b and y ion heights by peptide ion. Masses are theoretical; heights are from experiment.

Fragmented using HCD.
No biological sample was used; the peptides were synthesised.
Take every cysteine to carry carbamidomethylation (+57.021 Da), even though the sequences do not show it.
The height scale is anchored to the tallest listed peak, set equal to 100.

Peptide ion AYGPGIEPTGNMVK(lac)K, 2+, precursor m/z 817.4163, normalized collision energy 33
147.113	11	y1
235.108	10	b2
292.129	5	b3
347.229	28	y2
446.203	5	b5
446.297	9	y3
473.755	4	y8(2+)
559.287	5	b6
577.338	4	y4
623.329	1	y11(2+)
671.855	16	y12(2+)
688.330	3	b7
691.381	3	y5
700.366	5	y13(2+)
748.402	10	y6
785.383	1	b8
849.450	7	y7
946.503	100	y8
1075.545	39	y9
1188.629	6	y10
1245.651	10	y11
1342.703	5	y12
1399.725	5	y13

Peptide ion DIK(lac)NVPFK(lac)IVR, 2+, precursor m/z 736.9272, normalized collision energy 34
175.119	8	y1
229.118	5	b2
274.187	4	y2
387.271	4	y3
416.258	2	y6(2+)
429.234	15	b3
465.792	1	y7(2+)
543.277	5	b4
587.388	3	y4
622.872	1	y9(2+)
642.346	5	b5
734.456	3	y5
831.509	100	y6
930.577	18	y7
1044.620	37	y8
1244.736	9	y9

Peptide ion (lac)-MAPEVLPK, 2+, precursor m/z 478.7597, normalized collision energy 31
147.113	22	y1
204.069	83	b1
244.166	100	y2
275.106	9	b2
341.710	92	y6(2+)
357.250	19	y3
377.229	4	y7(2+)
456.318	20	y4
501.201	2	b4
585.361	21	y5
600.270	2	b5
682.413	69	y6
753.451	25	y7